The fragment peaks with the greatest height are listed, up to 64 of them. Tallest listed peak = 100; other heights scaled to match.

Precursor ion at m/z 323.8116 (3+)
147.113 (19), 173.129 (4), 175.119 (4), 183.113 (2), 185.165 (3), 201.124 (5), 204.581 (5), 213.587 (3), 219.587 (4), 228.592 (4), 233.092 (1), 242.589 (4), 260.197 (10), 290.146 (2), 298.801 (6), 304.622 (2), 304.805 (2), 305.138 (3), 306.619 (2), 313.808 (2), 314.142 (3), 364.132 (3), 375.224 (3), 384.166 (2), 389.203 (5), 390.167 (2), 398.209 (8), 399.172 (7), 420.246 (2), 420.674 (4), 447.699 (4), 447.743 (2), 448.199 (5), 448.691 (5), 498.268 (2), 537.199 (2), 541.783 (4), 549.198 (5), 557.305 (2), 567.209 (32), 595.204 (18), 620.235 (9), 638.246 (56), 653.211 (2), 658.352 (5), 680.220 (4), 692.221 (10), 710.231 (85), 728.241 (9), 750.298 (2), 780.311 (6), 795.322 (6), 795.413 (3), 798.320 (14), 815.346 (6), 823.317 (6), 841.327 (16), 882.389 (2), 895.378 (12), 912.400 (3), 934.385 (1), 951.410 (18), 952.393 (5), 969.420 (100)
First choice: SNDDYDLK (0.60); none of these (0.40)
Neutral mass: 968.413 Da
Peak annotations: 147.113 is y_1 +K, 260.197 is y_2 +L, 375.224 is y_3 +D, 882.389 is y_7, 595.204 is b_5, 710.231 is b_6 +D, 823.317 is b_7 +L, 692.221 is b_6-H2O, 567.209 is a_5, 795.322 is a_7, 969.420 is parent

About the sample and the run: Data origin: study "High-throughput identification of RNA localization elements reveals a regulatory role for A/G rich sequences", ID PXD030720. Sample organism: Mus musculus. Sample details: material: RNA pull-down eluate from differentiated neuronal cell lysate; extract: desthiobiotinylated RNA affinity purification. For digestion, trypsin was used. Acquisition instrument: Q Exactive HF. Peaks come from MaxQuant's processed lists, in which most multiply charged fragments are given as 1+.